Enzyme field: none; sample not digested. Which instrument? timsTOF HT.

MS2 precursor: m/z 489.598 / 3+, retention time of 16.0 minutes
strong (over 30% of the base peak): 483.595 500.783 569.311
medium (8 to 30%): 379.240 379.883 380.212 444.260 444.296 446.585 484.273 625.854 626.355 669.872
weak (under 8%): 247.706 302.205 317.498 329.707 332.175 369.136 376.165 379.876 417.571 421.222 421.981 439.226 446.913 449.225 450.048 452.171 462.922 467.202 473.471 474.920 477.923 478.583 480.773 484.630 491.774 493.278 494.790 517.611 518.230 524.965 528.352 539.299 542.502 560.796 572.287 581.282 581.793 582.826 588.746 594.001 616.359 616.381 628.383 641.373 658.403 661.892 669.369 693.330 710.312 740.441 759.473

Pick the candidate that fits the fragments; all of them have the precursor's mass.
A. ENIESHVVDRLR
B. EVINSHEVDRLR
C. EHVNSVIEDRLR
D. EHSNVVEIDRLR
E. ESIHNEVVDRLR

Candidate E: ESIHNEVVDRLR.

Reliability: 0.99
Identified fragments: 329.71 (y5^2), 379.24 (y6^2), 379.88 (y9^3), 417.57 (y10^3), 446.59 (y11^3), 483.60 (p-18^3), 491.77 (y8-18^2), 500.78 (y8^2), 560.80 (y9-17^2), 569.31 (y9^2), 581.28 (b10-18^2), 625.85 (y10^2), 626.36 (y10^2 13C), 641.37 (y5-17), 658.40 (y5), 669.37 (y11^2), 710.31 (b6), 740.44 (y6-17)